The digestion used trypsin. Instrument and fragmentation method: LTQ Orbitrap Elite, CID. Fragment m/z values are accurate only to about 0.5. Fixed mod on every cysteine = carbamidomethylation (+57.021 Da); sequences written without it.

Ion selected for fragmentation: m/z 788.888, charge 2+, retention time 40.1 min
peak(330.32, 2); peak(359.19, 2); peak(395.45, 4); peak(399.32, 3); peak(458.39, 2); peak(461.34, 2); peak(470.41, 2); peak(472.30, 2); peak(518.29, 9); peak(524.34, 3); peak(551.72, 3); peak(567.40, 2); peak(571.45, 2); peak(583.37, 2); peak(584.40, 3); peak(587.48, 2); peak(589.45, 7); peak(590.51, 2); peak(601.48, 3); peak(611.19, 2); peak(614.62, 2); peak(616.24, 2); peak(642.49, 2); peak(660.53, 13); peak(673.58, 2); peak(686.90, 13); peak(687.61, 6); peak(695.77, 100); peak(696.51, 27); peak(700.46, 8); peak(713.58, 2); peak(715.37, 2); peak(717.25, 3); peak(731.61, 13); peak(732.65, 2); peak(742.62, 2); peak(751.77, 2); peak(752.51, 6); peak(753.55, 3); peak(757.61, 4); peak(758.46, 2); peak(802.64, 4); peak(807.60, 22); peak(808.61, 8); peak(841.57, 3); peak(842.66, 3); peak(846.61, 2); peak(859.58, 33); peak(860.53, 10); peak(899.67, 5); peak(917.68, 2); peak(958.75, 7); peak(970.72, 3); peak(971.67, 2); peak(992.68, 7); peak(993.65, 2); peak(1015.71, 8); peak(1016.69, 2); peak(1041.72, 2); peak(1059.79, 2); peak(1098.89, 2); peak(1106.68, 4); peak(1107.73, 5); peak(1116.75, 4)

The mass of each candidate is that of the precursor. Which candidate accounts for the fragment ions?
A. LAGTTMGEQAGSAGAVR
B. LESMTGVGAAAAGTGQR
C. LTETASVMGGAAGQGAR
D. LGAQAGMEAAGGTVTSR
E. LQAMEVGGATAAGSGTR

B, sequence LESMTGVGAAAAGTGQR.

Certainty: very high, 99%
Ions assigned: 330.32 = b3, 518.29 = y5, 589.45 = y6, 590.51 = y6 isotope, 601.48 = b6-H2O, 660.53 = y7, 700.46 = b7-H2O, 713.58 = y8-H2O, 731.61 = y8, 732.65 = y8 isotope, 757.61 = b8-H2O, 758.46 = b8-H2O isotope, 802.64 = y9, 841.57 = y10-H2O, 846.61 = b9, 859.58 = y10, 860.53 = y10 isotope, 899.67 = b10-H2O, 958.75 = y11, 970.72 = b11-H2O, 971.67 = b11-H2O isotope, 1015.71 = y12, 1016.69 = y12 isotope, 1041.72 = b12-H2O